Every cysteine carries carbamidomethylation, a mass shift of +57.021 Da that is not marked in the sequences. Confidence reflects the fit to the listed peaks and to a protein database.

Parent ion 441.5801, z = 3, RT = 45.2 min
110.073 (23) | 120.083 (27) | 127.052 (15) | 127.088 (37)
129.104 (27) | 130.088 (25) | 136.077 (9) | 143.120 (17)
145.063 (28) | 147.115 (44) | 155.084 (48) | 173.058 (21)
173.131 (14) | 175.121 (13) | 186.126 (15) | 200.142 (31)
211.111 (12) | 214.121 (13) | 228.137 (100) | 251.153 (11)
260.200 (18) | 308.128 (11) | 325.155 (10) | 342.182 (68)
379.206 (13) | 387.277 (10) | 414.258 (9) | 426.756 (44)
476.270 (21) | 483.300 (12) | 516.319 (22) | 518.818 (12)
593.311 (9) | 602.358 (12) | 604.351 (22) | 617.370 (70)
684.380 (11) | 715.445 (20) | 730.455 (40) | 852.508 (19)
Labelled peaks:
  110.073 imm(H)
  129.104 y1-H2O
  130.088 y1-NH3
  145.063 a2
  147.115 y1
  173.058 b2
  260.200 y2
  426.756 y7(2+)
  483.300 y8(2+)
  518.818 y9(2+)
  602.358 y5
  604.351 y11(2+)
  715.445 y6
  852.508 y7
ID: N(+0.98)GNAIHIENVIK
How sure: very strong, 98%
Modified residues: deamidation on N1
Molecular formula: C57H95N17O19
Monoisotopic mass: 1321.6990 Da
Error: +14.7 ppm
Explained intensity: 33%
Bonds covered: 9 of 11
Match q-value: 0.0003
Protein: Glycine--tRNA ligase beta subunit (glyS, A0AAW9K0B3)
Species: Carnobacterium maltaromaticum
Neutral mass: 1321.718 Da

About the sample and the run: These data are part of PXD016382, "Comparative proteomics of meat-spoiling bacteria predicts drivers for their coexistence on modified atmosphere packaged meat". Sample details: material: bacterial cells; medium: meat simulation medium; time: exponential growth phase. Protease used: trypsin. The instrument in this experiment was Q Exactive HF-X; ions were fragmented by HCD.